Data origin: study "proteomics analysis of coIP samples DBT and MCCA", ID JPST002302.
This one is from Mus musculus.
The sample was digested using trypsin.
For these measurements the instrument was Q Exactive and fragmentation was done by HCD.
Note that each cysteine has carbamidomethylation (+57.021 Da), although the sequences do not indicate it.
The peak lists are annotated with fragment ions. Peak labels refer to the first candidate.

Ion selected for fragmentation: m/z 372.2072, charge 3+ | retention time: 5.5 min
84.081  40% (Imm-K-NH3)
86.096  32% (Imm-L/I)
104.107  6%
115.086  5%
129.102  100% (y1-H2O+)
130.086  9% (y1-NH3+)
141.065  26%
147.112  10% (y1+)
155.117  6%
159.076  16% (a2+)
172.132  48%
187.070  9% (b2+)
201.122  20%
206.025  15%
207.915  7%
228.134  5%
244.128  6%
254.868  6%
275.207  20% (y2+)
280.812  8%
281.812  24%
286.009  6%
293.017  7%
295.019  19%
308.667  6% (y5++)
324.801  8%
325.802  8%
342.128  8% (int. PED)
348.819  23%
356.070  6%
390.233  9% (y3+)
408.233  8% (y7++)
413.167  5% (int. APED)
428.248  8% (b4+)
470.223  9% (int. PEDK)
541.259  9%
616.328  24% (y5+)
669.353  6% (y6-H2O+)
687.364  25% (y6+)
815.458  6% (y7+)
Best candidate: ADIKAPEDKK - 99%
Modifications: none
Elemental formula: C48H83N13O17
Precursor mass error: -2.9 ppm
Share of listed intensity explained: 57%
Bonds covered: 7 of 9
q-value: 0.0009
Protein match: ATP synthase F(1) complex subunit gamma, mitochondrial (Atp5f1c, Q91VR2)
Residues: 80-89
Measured neutral mass: 1113.600 Da
Order taken from the database: A1-D2, P6-E7